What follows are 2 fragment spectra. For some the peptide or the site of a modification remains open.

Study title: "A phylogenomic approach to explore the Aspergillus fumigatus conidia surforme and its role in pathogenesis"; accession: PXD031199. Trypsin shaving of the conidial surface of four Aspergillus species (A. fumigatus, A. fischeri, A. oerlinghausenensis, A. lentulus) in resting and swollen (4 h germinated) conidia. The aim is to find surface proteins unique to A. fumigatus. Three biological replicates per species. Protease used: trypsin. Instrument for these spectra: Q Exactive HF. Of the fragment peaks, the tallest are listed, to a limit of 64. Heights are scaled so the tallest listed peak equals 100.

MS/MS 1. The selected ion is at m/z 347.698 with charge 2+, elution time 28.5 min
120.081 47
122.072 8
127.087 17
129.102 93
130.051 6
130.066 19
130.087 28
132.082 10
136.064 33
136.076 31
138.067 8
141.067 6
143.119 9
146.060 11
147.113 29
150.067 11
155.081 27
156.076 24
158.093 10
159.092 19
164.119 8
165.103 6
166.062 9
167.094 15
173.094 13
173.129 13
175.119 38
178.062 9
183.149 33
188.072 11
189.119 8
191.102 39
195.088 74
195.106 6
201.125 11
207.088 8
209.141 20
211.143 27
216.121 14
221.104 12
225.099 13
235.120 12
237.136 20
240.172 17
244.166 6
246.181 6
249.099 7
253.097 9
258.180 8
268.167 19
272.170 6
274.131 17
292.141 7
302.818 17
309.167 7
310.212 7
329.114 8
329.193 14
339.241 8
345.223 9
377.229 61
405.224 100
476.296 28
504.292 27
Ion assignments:
y2+ +TA	191.102
b2+ +HG	195.088
b3+ +P	292.141
b4+ +I	405.224
b5+ +V	504.292
y2-H2O+	173.094
b3-H2O+	274.131
a2+	167.094
a4+	377.229
a5+	476.296
int. GPI	268.167
int. PIV	310.212
Proposed sequence: HGPIVTA
Reliability: 0.75
Observed mass: 693.381 Da

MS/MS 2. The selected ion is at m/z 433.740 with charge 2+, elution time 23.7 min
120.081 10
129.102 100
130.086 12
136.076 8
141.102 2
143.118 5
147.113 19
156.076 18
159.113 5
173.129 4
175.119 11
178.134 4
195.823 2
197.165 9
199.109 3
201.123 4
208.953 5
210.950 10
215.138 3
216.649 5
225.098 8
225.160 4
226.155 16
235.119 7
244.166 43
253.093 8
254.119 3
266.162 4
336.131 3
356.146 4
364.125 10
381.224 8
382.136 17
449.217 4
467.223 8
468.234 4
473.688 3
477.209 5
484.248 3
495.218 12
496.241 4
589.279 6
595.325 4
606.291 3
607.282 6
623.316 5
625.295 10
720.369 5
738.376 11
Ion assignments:
y1+ +K	147.113
y2+ +P	244.166
y6+	738.376
b2+ +KH	266.162
b5+ +VEE	623.316
b6+ +P	720.369
y1-H2O+	129.102
y1-NH3+	130.086
y2-H2O+	226.155
b5-NH3+	606.291
int. EEP	356.146
int. HVEE	495.218
Proposed sequence: KHVEEPK
Reliability: 0.60
Other contenders: LTVGDHPK - 0.05
The fragments do not clearly separate these candidates.
Observed mass: 865.465 Da